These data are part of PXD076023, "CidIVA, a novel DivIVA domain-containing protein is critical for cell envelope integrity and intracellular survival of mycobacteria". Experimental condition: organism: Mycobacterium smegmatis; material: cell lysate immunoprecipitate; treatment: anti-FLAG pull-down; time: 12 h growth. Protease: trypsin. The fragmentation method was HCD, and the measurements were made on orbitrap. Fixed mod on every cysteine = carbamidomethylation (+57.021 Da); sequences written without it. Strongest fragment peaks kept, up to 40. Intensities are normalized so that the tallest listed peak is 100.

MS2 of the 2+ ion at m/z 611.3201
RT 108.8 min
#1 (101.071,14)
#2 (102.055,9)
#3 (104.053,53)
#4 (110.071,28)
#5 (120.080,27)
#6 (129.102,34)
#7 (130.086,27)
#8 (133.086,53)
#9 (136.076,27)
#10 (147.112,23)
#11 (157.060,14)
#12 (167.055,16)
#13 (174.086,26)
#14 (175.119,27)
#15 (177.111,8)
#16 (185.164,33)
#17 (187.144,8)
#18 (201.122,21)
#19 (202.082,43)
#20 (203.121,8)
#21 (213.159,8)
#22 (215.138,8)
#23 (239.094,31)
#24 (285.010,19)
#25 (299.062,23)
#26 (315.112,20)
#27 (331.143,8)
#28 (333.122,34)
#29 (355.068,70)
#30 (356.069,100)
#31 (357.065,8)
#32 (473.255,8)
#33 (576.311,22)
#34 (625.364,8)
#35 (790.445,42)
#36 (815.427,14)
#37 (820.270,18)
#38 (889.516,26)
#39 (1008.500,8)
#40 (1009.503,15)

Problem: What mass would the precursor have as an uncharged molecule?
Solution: 1220.626 Da [(m/z − 1.00728) × 2].

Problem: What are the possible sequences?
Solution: NSMVTLGCLVK
Certainty: confident

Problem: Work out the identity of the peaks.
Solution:
* 104.053 = imm. M
* 202.082 = b2
* 790.445 = y7
* 333.122 = b3
* 129.102 = y1-H2O
* 130.086 = y1-NH3
* 889.516 = y8
* 174.086 = a2
* 147.112 = y1
* 576.311 = y5
* 315.112 = b3-H2O
* 331.143 = int. LGC

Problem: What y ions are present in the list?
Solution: y1, y5, y7 and y8.

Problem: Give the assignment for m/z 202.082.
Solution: The ion observed at m/z 202.082 is b2. It represents the first 2 residues (NS), charge 1+.